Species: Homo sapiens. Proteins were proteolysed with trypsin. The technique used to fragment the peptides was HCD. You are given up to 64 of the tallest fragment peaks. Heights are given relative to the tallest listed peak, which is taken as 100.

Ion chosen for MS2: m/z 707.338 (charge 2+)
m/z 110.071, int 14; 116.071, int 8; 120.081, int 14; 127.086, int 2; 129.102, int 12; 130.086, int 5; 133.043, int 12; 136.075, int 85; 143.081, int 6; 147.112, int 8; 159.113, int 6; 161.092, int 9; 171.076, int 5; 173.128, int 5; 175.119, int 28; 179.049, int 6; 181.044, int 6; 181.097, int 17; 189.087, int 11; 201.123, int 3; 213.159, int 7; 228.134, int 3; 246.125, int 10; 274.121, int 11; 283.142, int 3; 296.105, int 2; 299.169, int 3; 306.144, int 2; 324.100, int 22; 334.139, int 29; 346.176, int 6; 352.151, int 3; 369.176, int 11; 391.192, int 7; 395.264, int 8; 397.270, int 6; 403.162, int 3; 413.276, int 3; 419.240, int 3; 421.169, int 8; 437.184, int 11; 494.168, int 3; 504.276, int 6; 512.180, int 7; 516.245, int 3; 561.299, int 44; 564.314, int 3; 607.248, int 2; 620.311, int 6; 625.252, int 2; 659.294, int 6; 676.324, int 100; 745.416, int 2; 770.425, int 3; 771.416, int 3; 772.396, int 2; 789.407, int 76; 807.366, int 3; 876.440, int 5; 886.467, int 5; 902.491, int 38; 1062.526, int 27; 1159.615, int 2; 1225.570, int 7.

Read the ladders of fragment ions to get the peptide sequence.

The precursor is at m/z 707.338, its charge is 2+, and its neutral mass is 1412.661 Da.

For the y series, read from the C-terminus and start from water plus a proton (19.018):
y1 175.119: +156.101 = R
y3 391.192: +216.073 = tentatively D + T, or E + S, order unknown
y4 504.276: +113.084 = L/I
y5 561.299: +57.023 = G
y6 676.324: +115.025 = possibly D
y7 789.407: +113.083 = L/I
y8 902.491: +113.084 = L/I
y9 1062.526: +160.035 = C(+57.02)
The last y ion falls 351.14 short of MH+, which corresponds to a stretch that the mass alone does not identify

b series, reading in from the N-terminus, initial value a proton (1.007):
b2 189.087: +188.080 = tentatively G + M, or S + T, order unknown
b3 352.151: +163.064 = Y
b4 512.180: +160.029 = C(+57.02)

Reading, N- to C-terminus: [188.080 Da]YC(cam)LL[115.025 Da]GL[216.073 Da]R (unresolved stretches are given as masses). Leu and Ile weigh the same, so both are written L.

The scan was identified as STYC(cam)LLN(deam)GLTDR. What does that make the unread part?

ST weighs 188.080, for the gap of 188.080.
N(deam) weighs 115.027, for the gap of 115.025.
TD weighs 216.075, for the gap of 216.073.
Calculated mass 1412.661 Da; observed 1412.661 Da.

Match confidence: firm
Fragment assignments:
676.324 → y6
136.075 → Y immonium
789.407 → y7
561.299 → y5
902.491 → y8
334.139 → b3-18
175.119 → y1
1062.526 → y9
324.100 → internal YC(cam)
133.043 → C(cam) immonium
437.184 → internal YC(cam)L
189.087 → b2
274.121 → internal C(cam)L
246.125 → internal C(cam)L-28
161.092 → a2
391.192 → y3
512.180 → b4
659.294 → y6-17
504.276 → y4
171.076 → b2-18
352.151 → b3
494.168 → b4-18
607.248 → b5-18
296.105 → internal YC(cam)-28